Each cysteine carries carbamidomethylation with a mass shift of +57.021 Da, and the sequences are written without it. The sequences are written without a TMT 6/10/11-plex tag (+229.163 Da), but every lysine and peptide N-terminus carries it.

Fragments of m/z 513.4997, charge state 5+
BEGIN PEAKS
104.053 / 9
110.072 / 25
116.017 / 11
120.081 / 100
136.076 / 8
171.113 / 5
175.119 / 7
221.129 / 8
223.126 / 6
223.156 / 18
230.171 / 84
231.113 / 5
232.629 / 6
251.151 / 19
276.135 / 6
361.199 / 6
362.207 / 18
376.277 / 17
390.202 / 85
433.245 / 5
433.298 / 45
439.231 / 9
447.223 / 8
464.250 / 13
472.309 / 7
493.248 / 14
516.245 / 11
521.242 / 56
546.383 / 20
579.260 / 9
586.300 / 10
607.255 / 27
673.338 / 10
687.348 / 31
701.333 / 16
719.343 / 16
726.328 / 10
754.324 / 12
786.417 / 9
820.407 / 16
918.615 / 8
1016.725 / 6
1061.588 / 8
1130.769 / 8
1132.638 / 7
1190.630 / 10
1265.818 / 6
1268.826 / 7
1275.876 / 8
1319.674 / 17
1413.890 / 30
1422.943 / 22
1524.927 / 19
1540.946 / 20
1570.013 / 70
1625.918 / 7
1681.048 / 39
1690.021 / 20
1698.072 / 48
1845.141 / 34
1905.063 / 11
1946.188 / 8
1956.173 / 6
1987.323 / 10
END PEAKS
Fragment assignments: immonium M = 104.05; immonium F = 120.08; cleaved tag = 230.17; FQ internal = 276.14; a1 = 362.21; y1 = 376.28; b1 = 390.20; a2 = 493.25; b2 = 521.24; b4-18 = 701.33; b4 = 719.34; y4 = 918.62; y5 = 1275.88; y6 = 1422.94; y7 = 1570.01; y8-17 = 1681.05; y8 = 1698.07; y9 = 1845.14; y10 = 1946.19
Interpretation: CMPTFQFFKKGQK
Certainty: high
Modified residues: only the fixed ones
Molecular formula: C108[13C]16H195N23[15N]4O26S2
Precursor error: -0.2 ppm
Matched intensity: 54%
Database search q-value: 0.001
Protein: Thioredoxin (TXN, P10599)
Residues: 73-85
Stretches of unproven order: K10-Q12

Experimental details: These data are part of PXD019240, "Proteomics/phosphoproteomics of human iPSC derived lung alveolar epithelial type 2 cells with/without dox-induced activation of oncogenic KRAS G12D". The material is from Homo sapiens. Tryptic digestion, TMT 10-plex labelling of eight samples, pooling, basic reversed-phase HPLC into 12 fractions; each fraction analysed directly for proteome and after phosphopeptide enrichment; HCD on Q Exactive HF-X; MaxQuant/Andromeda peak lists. Recorded for this sample: strain: iPSC line with NKX2-1 GFP and SFTPC tdTomato reporters; material: iPSC-derived alveolar epithelial type 2 cells; genotype: doxycycline-inducible KRAS G12D in AAVS1; extract: whole proteome; tmt mix: doxycycline vs vehicle. Protease used: trypsin. Spectra from Q Exactive HF-X. Charge deconvolution was applied to those fragments whose charge was readable.